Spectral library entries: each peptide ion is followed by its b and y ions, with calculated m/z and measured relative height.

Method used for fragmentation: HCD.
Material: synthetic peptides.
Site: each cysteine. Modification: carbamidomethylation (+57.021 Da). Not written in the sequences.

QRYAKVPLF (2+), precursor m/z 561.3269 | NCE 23
166.086   8 (y1)
279.170   3 (y2)
285.167   2 (b2)
373.719   3 (b6 2+)
376.223   78 (y3)
422.245   10 (b7 2+)
475.292   7 (y4)
478.787   76 (b8 2+)
519.267   3 (b4)
647.362   14 (b5)
746.431   100 (b6)

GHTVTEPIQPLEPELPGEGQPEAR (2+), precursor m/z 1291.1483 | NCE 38
175.119   12 (y1)
195.088   100 (b2)
246.156   28 (y2)
296.135   98 (b3)
395.204   18 (b4)
472.251   23 (y4)
496.251   14 (b5)
600.310   5 (y5)
625.294   30 (b6)
640.318   2 (y12 2+)
657.331   41 (y6)
722.347   3 (b7)
786.374   4 (y7)
835.431   7 (b8)
843.396   4 (y8)
940.448   44 (y9)
963.489   6 (b9)
1053.532   27 (y10)
1182.575   2 (y11)
1279.628   75 (y12)
1302.669   2 (b12)
1408.670   6 (y13)
1521.754   3 (y14)
1618.807   45 (y15)
1746.866   3 (y16)
1859.950   2 (y17)
1957.003   15 (y18)

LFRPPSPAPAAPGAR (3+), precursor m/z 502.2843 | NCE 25
175.119   1 (y1)
200.619   3 (y4 2+)
236.137   1 (y5 2+)
257.660   1 (b4 2+)
261.160   2 (b2)
303.178   1 (y3)
306.187   1 (b5 2+)
320.182   100 (y7 2+)
349.703   3 (b6 2+)
355.701   1 (y8 2+)
398.229   17 (b7 2+)
400.230   25 (y4)
404.227   5 (y9 2+)
417.261   3 (b3)
433.748   29 (b8 2+)
471.267   16 (y5)
482.274   5 (b9 2+)
496.270   1 (y11 2+)
514.314   1 (b4)
517.793   5 (b10 2+)
542.305   16 (y6)
544.796   1 (y12 2+)
553.311   5 (b11 2+)
622.847   9 (y13 2+)
639.357   84 (y7)
696.381   7 (y14 2+)
698.398   22 (b6)
710.394   5 (y8)
795.451   1 (b7)
807.447   2 (y9)
866.488   50 (b8)
894.479   1 (y10)
1034.578   1 (b10)
1105.615   1 (b11)

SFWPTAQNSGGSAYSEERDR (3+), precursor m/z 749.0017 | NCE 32
175.119   8 (y1)
235.108   6 (b2)
421.187   4 (b3)
575.290   1 (y4)
613.773   3 (y11 2+)
657.289   4 (y12 2+)
714.311   10 (y13 2+)
778.340   12 (y14 2+)
813.859   16 (y15 2+)
864.383   17 (y16 2+)
912.909   100 (y17 2+)
1005.949   9 (y18 2+)